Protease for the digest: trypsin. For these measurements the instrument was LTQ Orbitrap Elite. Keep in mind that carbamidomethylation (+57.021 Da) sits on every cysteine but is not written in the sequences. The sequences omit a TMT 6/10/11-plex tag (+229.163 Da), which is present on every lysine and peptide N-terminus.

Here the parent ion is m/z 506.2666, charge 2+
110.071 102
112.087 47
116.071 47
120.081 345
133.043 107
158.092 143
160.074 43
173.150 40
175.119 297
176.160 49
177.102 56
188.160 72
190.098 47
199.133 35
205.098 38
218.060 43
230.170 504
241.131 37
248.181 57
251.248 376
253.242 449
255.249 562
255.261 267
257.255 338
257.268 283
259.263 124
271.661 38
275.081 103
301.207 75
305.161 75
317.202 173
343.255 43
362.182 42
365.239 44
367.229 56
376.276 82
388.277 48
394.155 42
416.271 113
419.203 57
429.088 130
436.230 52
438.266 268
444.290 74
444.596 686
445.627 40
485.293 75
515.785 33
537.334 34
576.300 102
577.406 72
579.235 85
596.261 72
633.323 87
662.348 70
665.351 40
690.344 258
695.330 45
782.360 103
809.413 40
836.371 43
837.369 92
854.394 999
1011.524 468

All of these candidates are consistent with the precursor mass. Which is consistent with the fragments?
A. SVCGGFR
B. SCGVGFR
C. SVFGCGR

Best fit: A

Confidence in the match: 99%
Ions assigned:
- immonium R-NH3, 112.09
- immonium F, 120.08
- immonium C(cam), 133.04
- y1-NH3, 158.09
- y1, 175.12
- tag ion, 230.17
- int(CGG), 275.08
- y2-NH3, 305.16
- b1, 317.20
- y3-NH3, 362.18
- a2, 388.28
- b2, 416.27
- y4-NH3, 419.20
- y4, 436.23
- b3, 576.30
- y5-NH3, 579.24
- y5, 596.26
- b4, 633.32
- a5, 662.35
- b5, 690.34
- y6, 695.33
- p, 1011.52